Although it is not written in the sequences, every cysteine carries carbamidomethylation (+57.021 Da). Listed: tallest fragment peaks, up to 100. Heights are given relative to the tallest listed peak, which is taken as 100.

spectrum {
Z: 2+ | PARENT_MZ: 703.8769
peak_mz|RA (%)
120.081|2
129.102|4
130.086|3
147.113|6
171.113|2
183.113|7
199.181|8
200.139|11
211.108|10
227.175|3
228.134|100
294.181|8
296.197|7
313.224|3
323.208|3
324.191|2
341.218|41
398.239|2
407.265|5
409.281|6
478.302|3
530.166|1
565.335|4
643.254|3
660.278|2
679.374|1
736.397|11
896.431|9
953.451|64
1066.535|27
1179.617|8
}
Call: LNLLGCGNSALFK - high, 99%
PTMs: only the fixed ones | Chemical formula: C62H103N17O18S | Monoisotopic mass: 1405.7388 Da | Mass error: +0.3 ppm | Intensity explained: 93% | Bonds covered: 11 of 12 | Protein: Uncharacterized protein (NVIE_012550, A0A060HIZ1) | Protein positions: 190-202 | Protein's organism: Nitrososphaera viennensis
Peak labels:
120.08  imm(F)
129.10  y1-H2O
130.09  y1-NH3
147.11  y1
171.11  LG internal
199.18  LL-CO internal
200.14  a2
211.11  b2-NH3
227.18  LL internal
228.13  b2
294.18  y2
313.22  a3
323.21  b3-H2O
324.19  b3-NH3
341.22  b3
398.24  NLLG internal
407.27  y3
478.30  y4
565.34  y5
679.37  y6
736.40  y7
896.43  y8
953.45  y9
1066.54  y10
1179.62  y11

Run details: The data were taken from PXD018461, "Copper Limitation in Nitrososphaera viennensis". The specimen is from Nitrososphaera viennensis EN76. Sample details: strain: EN76; material: cells; treatment: copper limitation (TETA chelator); time: 13 days; extract: TRIzol protein extract. Protease: trypsin. The spectra were recorded on Q Exactive Plus. These are deconvoluted peaks, so an ion of higher charge, the precursor included, can appear at its 1+ m/z.